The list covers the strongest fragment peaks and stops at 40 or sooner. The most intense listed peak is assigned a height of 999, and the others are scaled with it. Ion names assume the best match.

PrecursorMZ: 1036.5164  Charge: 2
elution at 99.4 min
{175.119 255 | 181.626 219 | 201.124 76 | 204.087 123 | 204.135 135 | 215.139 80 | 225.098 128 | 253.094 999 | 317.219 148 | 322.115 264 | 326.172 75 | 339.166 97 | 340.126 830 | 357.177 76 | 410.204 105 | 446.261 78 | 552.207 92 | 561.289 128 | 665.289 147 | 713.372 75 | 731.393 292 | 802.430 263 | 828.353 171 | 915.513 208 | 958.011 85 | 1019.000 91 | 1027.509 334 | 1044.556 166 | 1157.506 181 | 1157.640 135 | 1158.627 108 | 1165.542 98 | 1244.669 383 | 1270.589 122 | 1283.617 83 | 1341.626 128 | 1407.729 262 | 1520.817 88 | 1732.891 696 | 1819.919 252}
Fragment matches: 201.124 = int SL | 204.135 = y2 | 225.098 = a2 | 253.094 = b2 | 317.219 = y3 | 322.115 = b3-H2O | 326.172 = int PDL | 340.126 = b3 | 357.177 = int AGLD | 446.261 = y4 | 552.207 = b5 | 561.289 = y5 | 665.289 = b6 | 713.372 = y7-H2O | 731.393 = y7 | 802.430 = y8 | 828.353 = b7 | 915.513 = y9 | 1027.509 = prec-H2O^2+ | 1044.556 = y10 | 1157.506 = b10 | 1157.640 = y11 | 1244.669 = y12 | 1270.589 = b11 | 1341.626 = b12 | 1407.729 = y13 | 1520.817 = y14 | 1732.891 = y16 | 1819.919 = y17
Peptide call: DHSPDLYSLELAGLDELGK
Reliability: very high, 99%
Next best: n/a
Molecular formula: C91H142N22O33
Calculated monoisotopic mass: 2071.0110 Da
Error: +3.5 ppm
Intensity explained: 84%
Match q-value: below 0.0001
Precursor neutral mass: 2071.018 Da
Order not shown by the fragments: D1-H2, P4-D5, G13-L14, G18-K19

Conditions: The sample comes from Cricetulus griseus. Recorded for this sample: strain: CHO-K1GS (non-antibody producing); material: cell pellet; medium: CD FortiCHO with 4 mM L-glutamine; treatment: cycloheximide before harvest; dose: 100 µg/ml for 5 min; time: 96 h (exponential phase). Protease used: trypsin. Instrument = Orbitrap Eclipse; fragmentation = HCD.